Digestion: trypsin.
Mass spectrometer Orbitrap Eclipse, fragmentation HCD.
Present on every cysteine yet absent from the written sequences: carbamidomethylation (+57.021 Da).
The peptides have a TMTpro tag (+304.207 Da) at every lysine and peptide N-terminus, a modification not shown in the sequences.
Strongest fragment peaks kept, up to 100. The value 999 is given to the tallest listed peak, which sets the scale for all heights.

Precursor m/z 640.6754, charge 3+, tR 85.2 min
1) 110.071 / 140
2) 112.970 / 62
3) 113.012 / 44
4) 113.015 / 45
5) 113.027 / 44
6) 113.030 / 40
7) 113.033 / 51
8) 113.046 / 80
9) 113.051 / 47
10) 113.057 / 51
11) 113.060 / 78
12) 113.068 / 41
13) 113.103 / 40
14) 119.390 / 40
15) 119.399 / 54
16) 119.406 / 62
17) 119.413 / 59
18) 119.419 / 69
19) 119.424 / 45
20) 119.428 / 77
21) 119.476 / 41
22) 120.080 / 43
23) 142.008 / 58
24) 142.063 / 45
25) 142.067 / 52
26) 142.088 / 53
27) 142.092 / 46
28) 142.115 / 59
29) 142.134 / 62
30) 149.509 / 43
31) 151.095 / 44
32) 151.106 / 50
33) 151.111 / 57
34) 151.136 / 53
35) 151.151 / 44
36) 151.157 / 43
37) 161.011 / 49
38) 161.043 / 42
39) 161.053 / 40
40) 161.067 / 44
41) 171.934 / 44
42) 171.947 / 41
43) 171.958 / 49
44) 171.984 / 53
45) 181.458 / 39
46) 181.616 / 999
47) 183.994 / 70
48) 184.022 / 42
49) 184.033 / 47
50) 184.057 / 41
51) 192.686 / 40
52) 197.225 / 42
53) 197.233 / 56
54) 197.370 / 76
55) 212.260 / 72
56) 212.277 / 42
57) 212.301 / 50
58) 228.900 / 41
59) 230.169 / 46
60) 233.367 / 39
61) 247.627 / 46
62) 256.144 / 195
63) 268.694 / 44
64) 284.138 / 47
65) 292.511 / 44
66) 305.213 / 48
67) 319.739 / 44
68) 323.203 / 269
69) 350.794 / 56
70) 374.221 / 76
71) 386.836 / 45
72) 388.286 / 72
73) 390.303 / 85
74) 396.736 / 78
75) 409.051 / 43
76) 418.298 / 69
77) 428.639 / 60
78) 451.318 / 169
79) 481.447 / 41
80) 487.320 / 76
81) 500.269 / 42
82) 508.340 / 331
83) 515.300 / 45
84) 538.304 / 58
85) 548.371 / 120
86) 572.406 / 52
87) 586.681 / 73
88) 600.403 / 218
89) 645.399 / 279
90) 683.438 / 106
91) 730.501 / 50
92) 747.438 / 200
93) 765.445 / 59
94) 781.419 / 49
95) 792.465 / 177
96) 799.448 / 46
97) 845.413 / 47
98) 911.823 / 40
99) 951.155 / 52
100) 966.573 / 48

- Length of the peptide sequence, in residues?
  10 amino acid residues.

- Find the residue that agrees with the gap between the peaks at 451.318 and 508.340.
  The residue matching the gap of 57.022 is glycine (G), residue mass 57.021.

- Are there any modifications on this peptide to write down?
  Yes. Present: phosphorylation on S2 and oxidation on M4.

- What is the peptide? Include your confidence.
  LS[Phospho]LM[Oxidation]PWFHGK
Assignment confidence: very strong
Next best: none

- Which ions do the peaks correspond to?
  {"H immonium": 110.071, "F immonium": 120.080, "cleaved tag": 305.213, "y3^2": 323.203, "a1": 390.303, "y4^2": 396.736, "b1": 418.298, "y1": 451.318, "b2-H3PO4": 487.320, "y2": 508.340, "y6^2": 538.304, "b3-H3PO4": 600.403, "y3": 645.399, "b4-H3PO4": 747.438, "b4-CH4SO": 781.419, "y4": 792.465, "b4": 845.413}

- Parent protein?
  Megakaryocyte-associated tyrosine-protein kinase (MATK, P42679), residues 117 to 126 (shared; other genes: 1).